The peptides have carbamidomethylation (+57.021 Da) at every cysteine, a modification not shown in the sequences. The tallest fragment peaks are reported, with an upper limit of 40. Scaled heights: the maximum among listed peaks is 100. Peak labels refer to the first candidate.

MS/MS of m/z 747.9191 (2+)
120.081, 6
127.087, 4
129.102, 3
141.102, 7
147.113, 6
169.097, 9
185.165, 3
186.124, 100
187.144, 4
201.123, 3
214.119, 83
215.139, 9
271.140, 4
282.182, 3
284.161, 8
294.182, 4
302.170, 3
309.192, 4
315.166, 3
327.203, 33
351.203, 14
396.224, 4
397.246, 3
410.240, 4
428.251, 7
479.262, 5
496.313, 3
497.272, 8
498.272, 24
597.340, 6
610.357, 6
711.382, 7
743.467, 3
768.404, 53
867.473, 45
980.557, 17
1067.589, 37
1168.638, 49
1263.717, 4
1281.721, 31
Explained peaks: no assignments
Call: none found
Observed mass: 1493.824 Da

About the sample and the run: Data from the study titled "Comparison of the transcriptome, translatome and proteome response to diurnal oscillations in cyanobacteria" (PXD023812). Derived from Synechocystis sp. PCC 6803 substr. GT-I. Recorded for this sample: strain: PCC 6803 substrain GT-I; material: cells; medium: BG-11; setting: turbidostat photobioreactor, artificial day-night light regime, 7% CO2. Protease for the digest: trypsin. Instrument: Q Exactive HF, HCD.